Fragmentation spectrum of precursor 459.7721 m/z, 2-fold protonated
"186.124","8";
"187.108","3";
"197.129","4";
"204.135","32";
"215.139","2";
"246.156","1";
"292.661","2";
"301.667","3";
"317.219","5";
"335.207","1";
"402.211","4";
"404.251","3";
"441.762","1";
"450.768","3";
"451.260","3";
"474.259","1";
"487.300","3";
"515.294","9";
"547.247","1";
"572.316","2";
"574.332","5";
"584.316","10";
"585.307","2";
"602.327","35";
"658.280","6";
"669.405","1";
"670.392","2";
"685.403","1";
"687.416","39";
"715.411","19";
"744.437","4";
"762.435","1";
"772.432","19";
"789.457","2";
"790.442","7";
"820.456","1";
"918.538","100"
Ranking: {"RGSTLSIGK": "99%"}
Modified residues: none
Calculated mass: 917.5294 Da
Precursor error: +0.2 ppm
Share of listed intensity explained: 91%
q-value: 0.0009
Protein match: Urea amidolyase (DUR1,2, P32528)
Fragment ions: 918.538 (prec) | 687.416 (a7) | 602.327 (b6) | 204.135 (y2) | 772.432 (b8) | 715.411 (b7) | 584.316 (b6-H2O) | 515.294 (b5) | 186.124 (y2-H2O) | 574.332 (a6) | 317.219 (y3) | 744.437 (a8) | 402.211 (b4) | 197.129 (internal-TL-H2O) | 450.768 (prec-H2O++) | 404.251 (y4) | 301.667 (b6++) | 487.300 (a5) | 187.108 (y2-NH3) | 451.260 (prec-NH3++) | 292.661 (b6-H2O++) | 215.139 (internal-TL) | 762.435 (y8)

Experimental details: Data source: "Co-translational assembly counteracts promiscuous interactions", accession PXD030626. The origin of the sample is Saccharomyces cerevisiae. Sample conditions: material: affinity pull-down eluate. The digest was prepared with trypsin. The instrument used was Orbitrap Fusion Lumos. Where isotope peaks gave a fragment's charge, it was converted to its singly charged m/z.